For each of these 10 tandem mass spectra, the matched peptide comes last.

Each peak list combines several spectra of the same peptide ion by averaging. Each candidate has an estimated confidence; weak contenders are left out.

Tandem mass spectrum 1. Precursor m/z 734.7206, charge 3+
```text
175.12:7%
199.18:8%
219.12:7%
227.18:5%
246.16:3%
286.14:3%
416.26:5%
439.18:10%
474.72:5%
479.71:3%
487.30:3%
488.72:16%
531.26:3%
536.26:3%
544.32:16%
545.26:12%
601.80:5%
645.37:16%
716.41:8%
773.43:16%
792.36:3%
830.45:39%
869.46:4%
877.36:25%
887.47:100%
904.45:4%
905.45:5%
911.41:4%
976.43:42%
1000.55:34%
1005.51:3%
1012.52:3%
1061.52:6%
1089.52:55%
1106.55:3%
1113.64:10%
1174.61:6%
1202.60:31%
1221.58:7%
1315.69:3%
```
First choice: TRDSQSSDVIIIGGGATGAGIAR 99%
Monoisotopic mass: 2201.1400 Da; Explained intensity: 91%; From protein: Anaerobic glycerol-3-phosphate dehydrogenase subunit A (glpA, P0A9C0)
Interpreted peaks: 175.12 y1, 199.18 internal II-CO, 227.18 internal II, 246.16 y2, 416.26 y4, 439.18 b8^2, 479.71 b9-H2O^2, 487.30 y5, 488.72 b9^2, 536.26 b10-H2O^2, 544.32 y6, 545.26 b10^2, 601.80 b11^2, 645.37 y7, 716.41 y8, 773.43 y9, 830.45 y10, 869.46 y11-H2O, 877.36 b8, 887.47 y11, 976.43 b9, 1000.55 y12, 1061.52 a10, 1089.52 b10, 1113.64 y13, 1174.61 a11, 1202.60 b11, 1315.69 b12

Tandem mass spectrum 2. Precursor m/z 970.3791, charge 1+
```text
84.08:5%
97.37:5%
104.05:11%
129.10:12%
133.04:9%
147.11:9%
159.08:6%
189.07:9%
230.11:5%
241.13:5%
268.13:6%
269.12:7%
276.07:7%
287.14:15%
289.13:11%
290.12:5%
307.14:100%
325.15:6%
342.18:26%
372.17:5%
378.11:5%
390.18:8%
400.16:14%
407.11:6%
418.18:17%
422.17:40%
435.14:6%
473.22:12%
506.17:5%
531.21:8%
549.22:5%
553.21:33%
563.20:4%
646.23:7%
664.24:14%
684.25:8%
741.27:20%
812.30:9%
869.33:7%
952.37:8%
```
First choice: TGAGMMDC[Carbamidomethyl]K 99%
Monoisotopic mass: 969.3718 Da; Explained intensity: 84%; From protein: Elongation factor Ts (tsf, P0A6P1)
Interpreted peaks: 84.08 imm(K-NH3), 104.05 imm(M), 129.10 y1-H2O, 133.04 imm(C(cam)), 147.11 y1, 159.08 b2, 189.07 internal GM, 230.11 b3, 269.12 b4-H2O, 276.07 internal DC[Carbamidomethyl], 287.14 b4, 289.13 y2-H2O, 307.14 y2, 378.11 internal MMD, 390.18 a5, 400.16 b5-H2O, 407.11 internal MDC[Carbamidomethyl], 418.18 b5, 422.17 y3, 435.14 internal GMMD, 531.21 b6-H2O, 549.22 b6, 553.21 y4, 646.23 b7-H2O, 664.24 b7, 684.25 y5, 741.27 y6, 812.30 y7, 869.33 y8, 952.37 precursor-H2O

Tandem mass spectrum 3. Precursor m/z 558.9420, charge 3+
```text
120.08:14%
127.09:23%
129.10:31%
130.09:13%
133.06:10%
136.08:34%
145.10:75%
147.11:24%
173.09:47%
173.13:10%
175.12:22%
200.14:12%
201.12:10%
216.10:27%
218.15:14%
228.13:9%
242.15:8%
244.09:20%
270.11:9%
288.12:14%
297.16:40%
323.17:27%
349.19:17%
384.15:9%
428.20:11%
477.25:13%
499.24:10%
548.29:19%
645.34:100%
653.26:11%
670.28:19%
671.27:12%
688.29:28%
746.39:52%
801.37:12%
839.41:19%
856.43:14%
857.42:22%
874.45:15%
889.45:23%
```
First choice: TADQGTNIQTPAQMAK 99%
Monoisotopic mass: 1673.8043 Da; Explained intensity: 81%; From protein: Fumarate reductase iron-sulfur subunit (frdB, P0AC47)
Interpreted peaks: 129.10 y1-H2O, 130.09 y1-NH3, 145.10 a2, 147.11 y1, 173.09 b2, 200.14 y2-H2O, 201.12 y2-NH3, 216.10 internal TN, 218.15 y2, 228.13 internal NI, 242.15 internal IQ, 244.09 internal DQ, 270.11 b3-H2O, 288.12 b3, 297.16 internal PAQ, 323.17 y6^2, 349.19 y3, 428.20 internal PAQM, 477.25 y4, 499.24 internal PAQMA, 548.29 y5, 645.34 y6, 670.28 b7-H2O, 671.27 b7-NH3, 688.29 b7, 746.39 y7, 801.37 b8, 856.43 y8-H2O, 857.42 y8-NH3, 874.45 y8

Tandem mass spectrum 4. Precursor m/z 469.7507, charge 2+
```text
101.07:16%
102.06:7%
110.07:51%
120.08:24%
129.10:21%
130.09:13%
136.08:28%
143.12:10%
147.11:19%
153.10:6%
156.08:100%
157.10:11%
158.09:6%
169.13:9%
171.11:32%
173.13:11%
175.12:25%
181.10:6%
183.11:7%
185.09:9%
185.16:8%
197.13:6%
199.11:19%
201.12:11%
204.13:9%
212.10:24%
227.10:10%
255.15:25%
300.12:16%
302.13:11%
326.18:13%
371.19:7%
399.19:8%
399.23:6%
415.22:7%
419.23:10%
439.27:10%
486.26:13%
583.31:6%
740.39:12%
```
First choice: TPSDVLAVH 99%
Monoisotopic mass: 937.4869 Da; Explained intensity: 55%; From protein: Phosphoenolpyruvate carboxylase (ppc, P00864)
Interpreted peaks: 110.07 imm(H), 156.08 y1, 157.10 internal PS-CO, 171.11 a2, 181.10 b2-H2O, 185.09 internal PS, 199.11 b2, 255.15 y2, 300.12 internal PSD, 302.13 internal SDV, 326.18 y3, 399.19 internal PSDV, 399.23 internal DVLA, 415.22 internal SDVL, 419.23 y8^2, 439.27 y4, 583.31 internal PSDVLA, 740.39 y7

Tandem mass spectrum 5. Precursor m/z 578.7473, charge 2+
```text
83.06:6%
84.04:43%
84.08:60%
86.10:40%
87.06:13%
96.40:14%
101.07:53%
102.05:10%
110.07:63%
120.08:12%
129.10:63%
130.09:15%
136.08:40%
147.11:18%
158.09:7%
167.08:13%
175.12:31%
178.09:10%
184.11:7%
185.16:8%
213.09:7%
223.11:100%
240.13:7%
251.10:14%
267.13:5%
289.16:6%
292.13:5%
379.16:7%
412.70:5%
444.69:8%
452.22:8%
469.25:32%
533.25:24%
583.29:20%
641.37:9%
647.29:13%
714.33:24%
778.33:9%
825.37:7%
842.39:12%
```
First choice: SYQMNPM[Oxidation]NR 99%
Monoisotopic mass: 1155.4801 Da; Explained intensity: 54%; From protein: Delta-aminolevulinic acid dehydratase (hemB, P0ACB2)
Interpreted peaks: 84.04 imm(Q-NH3), 87.06 imm(N), 101.07 imm(Q), 136.08 imm(Y), 158.09 y1-NH3, 175.12 y1, 223.11 a2, 251.10 b2, 267.13 y4^2, 289.16 y2, 379.16 b3, 469.25 y4-CH4SO, 533.25 y4, 583.29 y5-CH4SO, 647.29 y5, 714.33 y6-CH4SO, 778.33 y6, 842.39 y7-CH4SO

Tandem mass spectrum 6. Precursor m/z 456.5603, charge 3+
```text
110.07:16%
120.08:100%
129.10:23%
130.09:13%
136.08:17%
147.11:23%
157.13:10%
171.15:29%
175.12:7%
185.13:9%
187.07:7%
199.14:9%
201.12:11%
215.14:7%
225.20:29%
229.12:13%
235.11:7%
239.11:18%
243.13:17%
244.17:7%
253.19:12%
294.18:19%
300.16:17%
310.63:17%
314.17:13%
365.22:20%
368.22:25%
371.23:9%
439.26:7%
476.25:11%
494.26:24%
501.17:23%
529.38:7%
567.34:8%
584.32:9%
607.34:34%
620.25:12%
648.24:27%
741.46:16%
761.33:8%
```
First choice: THM[Oxidation]DFIIEAFK 99%
Monoisotopic mass: 1366.6591 Da; Explained intensity: 59%; From protein: Tryptophanase (tnaA, P0A853)
Interpreted peaks: 110.07 imm(H), 120.08 imm(F), 129.10 y1-H2O, 130.09 y1-NH3, 147.11 y1, 215.14 internal IE-CO, 239.11 b2, 243.13 internal IE, 294.18 y2, 314.17 internal IEA, 365.22 y3, 476.25 y4-H2O, 494.26 y4, 501.17 b4, 607.34 y5, 620.25 a5, 648.24 b5, 761.33 b6

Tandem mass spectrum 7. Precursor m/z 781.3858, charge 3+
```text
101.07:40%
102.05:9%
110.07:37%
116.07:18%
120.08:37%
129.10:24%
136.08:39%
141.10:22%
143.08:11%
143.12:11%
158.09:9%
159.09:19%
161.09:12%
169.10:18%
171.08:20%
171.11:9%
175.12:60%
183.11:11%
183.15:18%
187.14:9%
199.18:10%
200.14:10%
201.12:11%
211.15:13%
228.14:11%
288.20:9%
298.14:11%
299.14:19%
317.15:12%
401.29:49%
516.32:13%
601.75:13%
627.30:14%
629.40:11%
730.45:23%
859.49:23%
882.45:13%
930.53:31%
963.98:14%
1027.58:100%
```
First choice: STQVYGQDVWLPAETLDLIR with a potassium ion in place of a proton (+37.956 Da); the site is not settled 99%
From protein: Isocitrate dehydrogenase [NADP] (icd, P08200)
Interpreted peaks: 101.07 imm(Q), 102.05 imm(E), 136.08 imm(Y), 141.10 internal PA-CO, 158.09 y1-NH3, 159.09 imm(W), 161.09 a2, 169.10 internal PA, 171.08 b2-H2O, 175.12 y1, 183.15 internal LP-CO, 200.14 internal QV-CO, 211.15 internal LP, 228.14 internal QV, 288.20 y2, 298.14 internal PAE, 299.14 b3-H2O, 317.15 b3, 401.29 y3, 516.32 y4, 627.30 internal PAETLD, 629.40 y5, 730.45 y6, 859.49 y7, 882.45 y15^2, 930.53 y8, 963.98 y16^2, 1027.58 y9

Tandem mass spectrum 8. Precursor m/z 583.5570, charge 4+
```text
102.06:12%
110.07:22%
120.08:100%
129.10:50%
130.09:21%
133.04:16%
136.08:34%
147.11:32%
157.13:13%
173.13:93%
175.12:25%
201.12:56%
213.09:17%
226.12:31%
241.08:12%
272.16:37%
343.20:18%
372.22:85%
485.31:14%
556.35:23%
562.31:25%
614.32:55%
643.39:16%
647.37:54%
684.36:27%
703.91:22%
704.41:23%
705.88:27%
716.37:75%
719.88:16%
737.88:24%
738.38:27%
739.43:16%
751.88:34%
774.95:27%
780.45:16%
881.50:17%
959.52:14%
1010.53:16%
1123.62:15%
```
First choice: TRRPEVM[Oxidation]GGLGGFGALC[Carbamidomethyl]ALPQK 90%
Monoisotopic mass: 2330.1987 Da; Explained intensity: 43%; From protein: Phosphoribosylformylglycinamidine cyclo-ligase (purM, P08178)
Interpreted peaks: 102.06 imm(E), 120.08 imm(F), 129.10 y1-H2O, 130.09 y1-NH3, 133.04 imm(C(cam)), 147.11 y1, 372.22 y3, 485.31 y4, 556.35 y5, 614.32 b12^2, 716.37 y6, 739.43 b6, 751.88 b15^2, 959.52 y19^2

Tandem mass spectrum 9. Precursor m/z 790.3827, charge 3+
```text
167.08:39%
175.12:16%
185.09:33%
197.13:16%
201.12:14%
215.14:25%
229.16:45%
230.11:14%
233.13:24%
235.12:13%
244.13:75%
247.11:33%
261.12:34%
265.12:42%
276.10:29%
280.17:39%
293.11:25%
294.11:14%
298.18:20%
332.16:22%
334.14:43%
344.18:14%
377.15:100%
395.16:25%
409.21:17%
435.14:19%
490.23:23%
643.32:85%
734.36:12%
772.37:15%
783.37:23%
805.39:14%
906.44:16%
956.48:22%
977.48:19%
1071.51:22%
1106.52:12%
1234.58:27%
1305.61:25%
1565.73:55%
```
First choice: [Acetyl]-SYTLPSLPYAYDALEPHFDK 90%
Monoisotopic mass: 2368.1263 Da; Explained intensity: 44%; From protein: Superoxide dismutase [Mn] (sodA, P00448)
Interpreted peaks: 244.13 y2-H2O, 265.12 a2, 280.17 internal LPS-H2O, 293.11 b2, 298.18 internal LPS, 332.16 internal PYA, 409.21 y3, 643.32 y5, 772.37 y6, 783.37 y13^2, 956.48 y8, 1071.51 y9, 1234.58 y10, 1305.61 y11, 1565.73 y13

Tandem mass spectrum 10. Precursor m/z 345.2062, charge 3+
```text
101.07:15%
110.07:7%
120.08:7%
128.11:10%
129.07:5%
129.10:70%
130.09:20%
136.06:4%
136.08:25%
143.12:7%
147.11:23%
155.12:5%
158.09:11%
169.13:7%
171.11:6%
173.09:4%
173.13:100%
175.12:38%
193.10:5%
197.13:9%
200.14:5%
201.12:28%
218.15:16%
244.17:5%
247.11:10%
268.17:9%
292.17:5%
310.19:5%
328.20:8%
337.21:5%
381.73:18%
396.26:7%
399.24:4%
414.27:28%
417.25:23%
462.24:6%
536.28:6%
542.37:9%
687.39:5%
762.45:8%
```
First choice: TVAGYKPVAK 99%
Monoisotopic mass: 1032.5968 Da; Explained intensity: 76%; From protein: ATP-dependent dethiobiotin synthetase BioD 2 (bioD2, P0A6E9)
Interpreted peaks: 101.07 internal AG-CO, 129.07 internal AG, 129.10 y1-H2O, 130.09 y1-NH3, 136.08 imm(Y), 143.12 internal VA-CO, 147.11 y1, 169.13 internal PV-CO, 171.11 internal VA, 173.13 a2, 197.13 internal PV, 200.14 y2-H2O, 201.12 b2, 218.15 y2, 244.17 a3, 268.17 internal PVA, 292.17 internal YK, 381.73 y7^2, 396.26 y4-H2O, 414.27 y4, 417.25 y8^2, 542.37 y5, 762.45 y7

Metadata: Biological source: Escherichia coli. Fragmented by HCD.